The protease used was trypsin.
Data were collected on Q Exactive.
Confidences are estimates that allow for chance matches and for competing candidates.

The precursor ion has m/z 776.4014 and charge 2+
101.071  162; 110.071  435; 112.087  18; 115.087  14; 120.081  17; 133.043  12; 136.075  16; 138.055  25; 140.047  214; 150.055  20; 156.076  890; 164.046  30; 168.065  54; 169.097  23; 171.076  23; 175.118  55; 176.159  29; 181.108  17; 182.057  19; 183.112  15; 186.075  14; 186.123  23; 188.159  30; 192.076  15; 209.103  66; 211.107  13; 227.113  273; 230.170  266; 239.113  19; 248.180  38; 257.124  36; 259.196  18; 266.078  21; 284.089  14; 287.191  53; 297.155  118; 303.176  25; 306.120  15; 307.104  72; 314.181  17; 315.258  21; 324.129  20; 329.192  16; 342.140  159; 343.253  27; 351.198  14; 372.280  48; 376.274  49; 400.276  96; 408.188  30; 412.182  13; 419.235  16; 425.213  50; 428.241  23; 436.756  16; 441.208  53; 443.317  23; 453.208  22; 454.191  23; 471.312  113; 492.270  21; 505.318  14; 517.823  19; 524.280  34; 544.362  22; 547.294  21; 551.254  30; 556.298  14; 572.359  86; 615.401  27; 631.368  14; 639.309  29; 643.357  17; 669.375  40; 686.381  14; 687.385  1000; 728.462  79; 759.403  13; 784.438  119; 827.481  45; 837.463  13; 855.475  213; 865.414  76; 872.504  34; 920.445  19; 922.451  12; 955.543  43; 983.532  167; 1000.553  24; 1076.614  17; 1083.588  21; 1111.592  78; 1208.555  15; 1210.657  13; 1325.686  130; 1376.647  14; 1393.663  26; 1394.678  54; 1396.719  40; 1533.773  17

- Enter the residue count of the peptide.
  It contains 13 residues.

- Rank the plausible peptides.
  1. (tmt)-GLATDPAQQVDAH | 99%

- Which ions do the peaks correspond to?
  Q immonium = 101.071; H immonium = 110.071; y_1 = 156.076; int. PA = 169.097; y_2-H2O = 209.103; y_2 = 227.113; tag ion = 230.170; int. QQ = 257.124; a_1 = 259.196; b_1 = 287.191; int. PAQ = 297.155; y_3-H2O = 324.129; y_3 = 342.140; a_2 = 372.280; b_2 = 400.276; int. DPAQ = 412.182; int. PAQQ = 425.213; y_4 = 441.208; a_3 = 443.317; b_3 = 471.312; int. PAQQV = 524.280; a_4 = 544.362; y_5-H2O = 551.254; b_4 = 572.359; int. PAQQVD = 639.309; b_5-H2O = 669.375; b_5 = 687.385; b_6 = 784.438; a_7 = 827.481; b_7-H2O = 837.463; b_7 = 855.475; y_8 = 865.414; a_8 = 955.543; b_8 = 983.532; b_9 = 1111.592; b_10 = 1210.657; b_11 = 1325.686; b_12 = 1396.719

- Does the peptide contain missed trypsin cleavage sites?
  No, none.

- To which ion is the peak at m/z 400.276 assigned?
  Identity of m/z 400.276: b_2 - the first 2 residues (GL), charge 1+.

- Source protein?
  Uncharacterized protein (NEMVEDRAFT_v1g142064, A7T1P5), residues 365 to 377.

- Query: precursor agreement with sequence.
  The m/z should be 776.4019 in theory, so the error is -0.6 ppm.